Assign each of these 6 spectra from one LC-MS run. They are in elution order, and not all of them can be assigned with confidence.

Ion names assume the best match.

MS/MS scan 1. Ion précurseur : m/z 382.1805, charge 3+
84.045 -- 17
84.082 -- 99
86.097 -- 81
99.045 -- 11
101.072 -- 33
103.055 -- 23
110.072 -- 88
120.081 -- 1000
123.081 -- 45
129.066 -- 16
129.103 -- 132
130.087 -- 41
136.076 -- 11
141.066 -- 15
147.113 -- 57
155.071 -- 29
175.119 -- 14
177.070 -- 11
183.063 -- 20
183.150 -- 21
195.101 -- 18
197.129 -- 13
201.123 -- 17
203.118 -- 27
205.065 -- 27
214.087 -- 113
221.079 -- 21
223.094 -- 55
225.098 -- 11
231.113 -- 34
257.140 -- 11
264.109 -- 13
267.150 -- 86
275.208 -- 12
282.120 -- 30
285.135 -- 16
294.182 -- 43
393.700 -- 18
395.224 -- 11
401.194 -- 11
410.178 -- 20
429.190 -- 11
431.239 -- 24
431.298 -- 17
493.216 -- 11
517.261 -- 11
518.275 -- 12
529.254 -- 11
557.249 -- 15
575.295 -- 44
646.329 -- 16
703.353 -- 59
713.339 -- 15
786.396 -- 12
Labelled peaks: 84.082 is imm(K-NH3), 101.072 is internal GA-CO, 110.072 is imm(H), 120.081 is imm(F), 129.066 is internal GA, 129.103 is y1-H2O+, 130.087 is y1-NH3+, 147.113 is y1+, 177.070 is internal M[Oxidation]G-CO, 205.065 is internal M[Oxidation]G, 225.098 is internal SH, 257.140 is internal HF-CO, 264.109 is internal GSH-H2O, 267.150 is a2+, 282.120 is internal GSH, 285.135 is internal HF, 294.182 is y2+, 429.190 is internal GSHF, 431.239 is y3+, 518.275 is y4+, 575.295 is y5+, 646.329 is y6+, 703.353 is y7+, 786.396 is y8-CH4SO+
Match: FFM[Oxidation]GAGSHFK
P(correct): 98%
Not ruled out: none found
Modified residues: oxidation on M3
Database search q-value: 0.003
Organism: Nitrospira moscoviensis
Observed mass: 1143.520 Da
Specificity: one end was not made by the enzyme
Order not fixed by the main ion series: F1-M3

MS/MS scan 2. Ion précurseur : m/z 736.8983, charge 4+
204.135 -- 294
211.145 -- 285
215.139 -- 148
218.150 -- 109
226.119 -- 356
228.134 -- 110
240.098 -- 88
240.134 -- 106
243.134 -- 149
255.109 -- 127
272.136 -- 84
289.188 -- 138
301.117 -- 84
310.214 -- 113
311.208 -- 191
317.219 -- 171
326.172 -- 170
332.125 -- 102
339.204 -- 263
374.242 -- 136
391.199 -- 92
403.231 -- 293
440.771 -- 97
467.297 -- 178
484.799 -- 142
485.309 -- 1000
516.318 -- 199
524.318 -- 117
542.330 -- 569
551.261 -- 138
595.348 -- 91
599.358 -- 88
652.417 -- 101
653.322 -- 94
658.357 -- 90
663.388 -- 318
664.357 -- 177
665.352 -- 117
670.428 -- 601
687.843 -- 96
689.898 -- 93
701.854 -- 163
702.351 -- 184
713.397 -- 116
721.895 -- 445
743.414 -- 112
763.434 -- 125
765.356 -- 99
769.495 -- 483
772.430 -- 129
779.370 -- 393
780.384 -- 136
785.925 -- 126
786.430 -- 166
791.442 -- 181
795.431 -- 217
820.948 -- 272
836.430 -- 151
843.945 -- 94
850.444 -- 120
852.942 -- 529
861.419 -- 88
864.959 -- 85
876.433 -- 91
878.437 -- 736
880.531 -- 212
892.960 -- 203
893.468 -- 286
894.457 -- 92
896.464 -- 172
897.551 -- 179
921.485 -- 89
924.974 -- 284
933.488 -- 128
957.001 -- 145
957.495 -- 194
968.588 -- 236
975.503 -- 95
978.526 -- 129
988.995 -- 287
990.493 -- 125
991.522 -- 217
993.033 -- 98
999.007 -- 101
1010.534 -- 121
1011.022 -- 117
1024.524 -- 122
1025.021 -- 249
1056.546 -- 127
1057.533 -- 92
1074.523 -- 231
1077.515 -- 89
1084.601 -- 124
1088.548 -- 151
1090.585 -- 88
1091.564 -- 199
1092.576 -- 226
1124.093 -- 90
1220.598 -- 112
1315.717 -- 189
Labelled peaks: 204.135 is y1+, 226.119 is internal PAG, 255.109 is b2-NH3+, 272.136 is b2+, 317.219 is y2+, 339.204 is internal PAGL, 374.242 is y3+, 440.771 is y8-NH3++, 484.799 is y9++, 542.330 is y5+, 599.358 is b5+, 665.352 is b11++, 670.428 is y6+, 713.397 is b6+, 721.895 is b12++, 769.495 is y7+, 786.430 is b13-H2O++, 795.431 is b13++, 843.945 is b14-H2O++, 852.942 is b14++, 880.531 is y8-NH3+, 896.464 is b15++, 897.551 is y8+, 924.974 is b16++, 968.588 is y9+, 988.995 is b17++, 1010.534 is b9-CH4SO+, 1024.524 is b18++, 1025.021 is b18++ isotope, 1074.523 is b9+, 1088.548 is b19++
Match: DRLTINM[Oxidation]VDRVLFDSGQAQVKPAGLK[Carbamidomethyl]
P(correct): 50%
Not ruled out: DRLTINM[Oxidation]VDRVLFDSGQAQVK[Carbamidomethyl]PAGLK (confidence 20%); none of these (confidence 30%)
The doubt is over which residue is modified.
Observed mass: 2943.564 Da

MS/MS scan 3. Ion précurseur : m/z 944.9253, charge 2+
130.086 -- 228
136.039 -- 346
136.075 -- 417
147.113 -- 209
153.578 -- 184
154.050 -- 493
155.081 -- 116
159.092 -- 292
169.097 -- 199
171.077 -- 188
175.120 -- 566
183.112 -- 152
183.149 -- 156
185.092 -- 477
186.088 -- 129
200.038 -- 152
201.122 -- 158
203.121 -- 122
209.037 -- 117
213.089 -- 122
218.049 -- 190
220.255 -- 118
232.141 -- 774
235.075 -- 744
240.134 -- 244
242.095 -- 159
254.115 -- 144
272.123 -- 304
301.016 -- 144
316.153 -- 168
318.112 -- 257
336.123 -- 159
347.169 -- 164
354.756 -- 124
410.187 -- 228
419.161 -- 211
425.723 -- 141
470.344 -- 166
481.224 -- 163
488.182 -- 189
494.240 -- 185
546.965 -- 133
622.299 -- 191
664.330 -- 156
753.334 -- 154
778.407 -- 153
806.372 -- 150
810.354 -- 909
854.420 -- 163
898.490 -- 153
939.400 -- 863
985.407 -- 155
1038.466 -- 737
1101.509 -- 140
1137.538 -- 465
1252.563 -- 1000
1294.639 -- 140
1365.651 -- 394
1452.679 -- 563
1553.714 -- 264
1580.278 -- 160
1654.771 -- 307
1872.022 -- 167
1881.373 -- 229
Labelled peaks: 171.077 is b2-CH4SO+, 175.120 is y1+, 183.112 is internal SL-H2O, 201.122 is internal SL, 235.075 is b2+, 272.123 is b3-CH4SO+, 316.153 is internal SLD, 318.112 is b3-H2O+, 336.123 is b3+, 347.169 is y2+, 419.161 is b4-H2O+, 494.240 is y3+, 622.299 is y4+, 753.334 is y5+, 810.354 is y6+, 939.400 is y7+, 1038.466 is y8+, 1137.538 is y9+, 1252.563 is y10+, 1365.651 is y11+, 1452.679 is y12+, 1553.714 is y13+, 1654.771 is y14+
Match: SM[Oxidation]TTSLDVVEGMQFD[Carbamidomethyl]R
P(correct): 70%
Not ruled out: none of these (confidence 30%)
Observed mass: 1887.836 Da

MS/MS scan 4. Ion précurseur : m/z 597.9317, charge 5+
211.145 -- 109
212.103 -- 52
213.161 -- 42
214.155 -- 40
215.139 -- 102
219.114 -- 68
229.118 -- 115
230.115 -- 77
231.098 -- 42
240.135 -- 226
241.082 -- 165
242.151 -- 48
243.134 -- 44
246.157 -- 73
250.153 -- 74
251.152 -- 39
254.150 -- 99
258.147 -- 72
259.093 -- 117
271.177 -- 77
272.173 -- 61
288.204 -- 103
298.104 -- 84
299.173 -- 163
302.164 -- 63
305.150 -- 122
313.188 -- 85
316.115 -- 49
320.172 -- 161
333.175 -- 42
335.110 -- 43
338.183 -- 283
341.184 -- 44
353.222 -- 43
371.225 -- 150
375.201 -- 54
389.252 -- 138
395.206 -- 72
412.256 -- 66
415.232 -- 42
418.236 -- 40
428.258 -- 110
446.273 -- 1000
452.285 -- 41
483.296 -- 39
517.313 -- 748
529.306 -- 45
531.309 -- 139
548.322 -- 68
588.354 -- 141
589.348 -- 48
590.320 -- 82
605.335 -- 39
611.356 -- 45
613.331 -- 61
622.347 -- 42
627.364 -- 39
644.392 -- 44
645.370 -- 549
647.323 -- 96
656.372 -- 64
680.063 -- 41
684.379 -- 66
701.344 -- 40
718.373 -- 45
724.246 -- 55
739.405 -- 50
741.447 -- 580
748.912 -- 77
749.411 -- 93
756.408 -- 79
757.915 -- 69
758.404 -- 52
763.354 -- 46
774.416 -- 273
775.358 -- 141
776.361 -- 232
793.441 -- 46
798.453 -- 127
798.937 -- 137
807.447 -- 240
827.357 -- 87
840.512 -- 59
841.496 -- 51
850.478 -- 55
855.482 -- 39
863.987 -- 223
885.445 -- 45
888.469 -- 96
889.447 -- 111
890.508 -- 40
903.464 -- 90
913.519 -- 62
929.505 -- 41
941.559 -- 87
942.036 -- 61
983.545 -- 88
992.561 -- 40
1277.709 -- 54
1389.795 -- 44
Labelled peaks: 211.145 is internal PL, 212.103 is internal AGT-H2O, 213.161 is internal VL, 215.139 is internal TL, 229.118 is internal VE, 230.115 is internal AGT, 231.098 is internal EE-CO, 240.135 is internal GTV-H2O, 241.082 is internal EE-H2O, 250.153 is y5-H2O++, 251.152 is internal HL, 258.147 is internal GTV, 259.093 is internal EE, 271.177 is y2-NH3+, 288.204 is y2+, 298.104 is internal EEG-H2O, 316.115 is internal EEG, 320.172 is b3-H2O+, 338.183 is b3+, 389.252 is y3+, 428.258 is y4-H2O+, 446.273 is y4+, 517.313 is y5+, 548.322 is b5+, 588.354 is y6+, 627.364 is b6-H2O+, 645.370 is b6+, 748.912 is b13-H2O++, 749.411 is b13-NH3++, 756.408 is y8-H2O+, 757.915 is b13++, 774.416 is y8+, 798.453 is b14-H2O++, 798.937 is b14-NH3++, 807.447 is b14++, 855.482 is b15-NH3++, 863.987 is b15++, 885.445 is y9-H2O+, 903.464 is y9+, 913.519 is b16++, 929.505 is b8+, 942.036 is b17++, 983.545 is b18-H2O++, 992.561 is b18++
Match: ISHPLPFHLK[Carbamidomethyl]EGTVLVGTVEEGAAGTLR
P(correct): 55%
Not ruled out: ISHPLPFHLKE[Carbamidomethyl]GTVLVGTVEEGAAGTLR (confidence 15%); none of these (confidence 30%)
The doubt is over which residue is modified.
Observed mass: 2984.622 Da

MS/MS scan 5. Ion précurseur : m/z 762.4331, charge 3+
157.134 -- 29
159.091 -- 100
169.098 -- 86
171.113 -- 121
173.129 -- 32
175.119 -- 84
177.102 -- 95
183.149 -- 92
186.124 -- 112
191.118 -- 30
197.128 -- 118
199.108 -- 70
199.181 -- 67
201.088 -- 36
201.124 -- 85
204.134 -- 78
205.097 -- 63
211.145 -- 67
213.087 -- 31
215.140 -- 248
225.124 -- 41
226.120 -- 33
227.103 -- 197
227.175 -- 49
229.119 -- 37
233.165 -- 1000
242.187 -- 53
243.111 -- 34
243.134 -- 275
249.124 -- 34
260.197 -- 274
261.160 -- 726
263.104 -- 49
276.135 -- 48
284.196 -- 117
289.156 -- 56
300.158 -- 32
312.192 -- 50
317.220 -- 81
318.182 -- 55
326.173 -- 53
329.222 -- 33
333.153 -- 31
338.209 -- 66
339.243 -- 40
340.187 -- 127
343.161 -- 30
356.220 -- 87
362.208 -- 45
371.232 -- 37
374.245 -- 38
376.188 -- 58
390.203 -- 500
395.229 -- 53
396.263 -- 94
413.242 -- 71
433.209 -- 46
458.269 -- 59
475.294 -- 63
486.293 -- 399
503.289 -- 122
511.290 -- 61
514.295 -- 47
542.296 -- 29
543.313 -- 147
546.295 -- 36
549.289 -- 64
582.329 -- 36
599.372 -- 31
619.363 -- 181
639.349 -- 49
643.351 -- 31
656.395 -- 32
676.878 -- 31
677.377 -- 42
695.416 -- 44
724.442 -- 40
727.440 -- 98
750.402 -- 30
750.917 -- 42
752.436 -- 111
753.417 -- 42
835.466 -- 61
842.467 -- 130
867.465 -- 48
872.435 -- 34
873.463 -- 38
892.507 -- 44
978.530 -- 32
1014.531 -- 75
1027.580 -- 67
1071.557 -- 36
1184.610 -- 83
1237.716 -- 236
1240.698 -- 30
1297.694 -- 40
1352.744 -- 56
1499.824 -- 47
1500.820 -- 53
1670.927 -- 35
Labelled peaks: 171.113 is internal LG, 183.149 is internal PL-CO, 199.108 is internal PE-CO, 199.181 is internal IL-CO, 211.145 is internal PL, 213.087 is internal DP, 215.140 is internal LE-CO, 225.124 is internal LE-H2O, 227.103 is internal PE, 227.175 is internal IL, 233.165 is a2+, 242.187 is y2-H2O+, 243.134 is internal LE, 260.197 is y2+, 261.160 is b2+, 263.104 is internal FD, 284.196 is internal ILG, 318.182 is internal GIF, 326.173 is internal DPL, 338.209 is internal LEI-H2O, 340.187 is internal LPE, 356.220 is internal LEI, 362.208 is a3+, 371.232 is y3-H2O+, 376.188 is internal IFD, 390.203 is b3+, 396.263 is internal PLK[Carbamidomethyl], 413.242 is internal EILG, 433.209 is internal GIFD, 475.294 is a4+, 486.293 is y4+, 503.289 is b4+, 511.290 is internal DPLK[Carbamidomethyl], 514.295 is y9++, 582.329 is internal PLK[Carbamidomethyl]DA, 599.372 is y5+, 619.363 is y11++, 639.349 is internal PLK[Carbamidomethyl]DAG, 656.395 is y6+, 676.878 is y12++, 677.377 is y12++ isotope, 727.440 is y7+, 750.402 is y13++, 835.466 is y15++, 842.467 is y8+, 1027.580 is y9+, 1237.716 is y11+, 1240.698 is b11-H2O+, 1352.744 is y12+, 1499.824 is y13+, 1500.820 is y13+ isotope
Match: FLEILGIFDPLK[Carbamidomethyl]DAGLPELK
P(correct): 75%
Not ruled out: none of these (confidence 25%)
Observed mass: 2284.277 Da

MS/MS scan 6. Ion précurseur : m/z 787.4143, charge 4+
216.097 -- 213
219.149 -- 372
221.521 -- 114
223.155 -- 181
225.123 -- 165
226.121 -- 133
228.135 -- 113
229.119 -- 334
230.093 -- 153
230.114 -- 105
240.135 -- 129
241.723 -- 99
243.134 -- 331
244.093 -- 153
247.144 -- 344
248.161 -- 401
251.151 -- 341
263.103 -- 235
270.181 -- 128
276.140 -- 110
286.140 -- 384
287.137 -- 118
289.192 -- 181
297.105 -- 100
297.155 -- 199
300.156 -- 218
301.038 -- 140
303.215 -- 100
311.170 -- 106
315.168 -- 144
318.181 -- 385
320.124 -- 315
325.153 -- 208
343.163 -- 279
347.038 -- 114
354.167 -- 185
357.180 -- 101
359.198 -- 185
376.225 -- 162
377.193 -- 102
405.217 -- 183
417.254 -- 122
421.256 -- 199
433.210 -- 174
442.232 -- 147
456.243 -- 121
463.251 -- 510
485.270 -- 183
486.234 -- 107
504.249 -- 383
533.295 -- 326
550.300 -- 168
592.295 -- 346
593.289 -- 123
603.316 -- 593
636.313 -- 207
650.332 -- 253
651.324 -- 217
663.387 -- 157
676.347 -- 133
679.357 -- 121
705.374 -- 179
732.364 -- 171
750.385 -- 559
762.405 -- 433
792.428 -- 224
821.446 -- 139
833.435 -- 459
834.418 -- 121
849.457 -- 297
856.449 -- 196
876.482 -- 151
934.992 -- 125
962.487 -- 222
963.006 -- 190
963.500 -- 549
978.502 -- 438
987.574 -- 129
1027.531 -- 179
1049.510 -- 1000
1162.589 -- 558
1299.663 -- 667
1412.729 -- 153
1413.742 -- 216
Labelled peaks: 216.097 is internal SQ, 219.149 is internal FV-CO, 223.155 is internal IH-CO, 225.123 is internal EL-H2O, 229.119 is internal VE, 230.114 is internal QT, 243.134 is internal EL, 244.093 is internal EGG, 247.144 is internal FV, 248.161 is y2+, 251.151 is internal IH, 263.103 is internal DF, 286.140 is b3+, 300.156 is internal LEG, 318.181 is internal FGI, 320.124 is internal DFG, 343.163 is internal EGGV, 357.180 is internal LEGG, 359.198 is y3-NH3+, 376.225 is y3+, 405.217 is a4+, 417.254 is internal GIFV, 421.256 is internal GLIH, 433.210 is b4+, 463.251 is y4+, 592.295 is y5+, 603.316 is b6+, 650.332 is y12++, 705.374 is y6+, 732.364 is b7-H2O+, 750.385 is b7+, 762.405 is y7+, 833.435 is y8+, 849.457 is b8+, 856.449 is y16++, 962.487 is y9+, 963.006 is y19++, 963.500 is y19++ isotope, 978.502 is b9+, 1027.531 is y20++, 1049.510 is y10+, 1162.589 is y11+, 1299.663 is y12+, 1412.729 is y13+, 1413.742 is y13+ isotope
Match: VADFGIFVELEGGVEGLIHISEAGLESQTK as its M+2 isotope
P(correct): 99%
Not ruled out: none found
Modified residues: none
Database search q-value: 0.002
Organism: Nitrospira moscoviensis
Observed mass: 3145.628 Da (M+2 peak)
Order not fixed by the main ion series: V1-D3, G5-I6, G12-V14, E15-L17, T29-K30

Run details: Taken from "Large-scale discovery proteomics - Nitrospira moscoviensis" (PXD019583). Source organism: Nitrospira moscoviensis. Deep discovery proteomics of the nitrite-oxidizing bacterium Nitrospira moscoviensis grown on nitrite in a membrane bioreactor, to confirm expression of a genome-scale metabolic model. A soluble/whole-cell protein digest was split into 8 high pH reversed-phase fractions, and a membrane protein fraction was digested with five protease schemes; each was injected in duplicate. Experimental condition: strain: M-1; genome: NZ_CP011801.1; material: cells; medium: NOB mineral salts medium with nitrite; setting: membrane bioreactor, steady state; extract: membrane protein fraction (DDM solubilised). For digestion, trypsin was used. Mass spectrometer used: Q Exactive.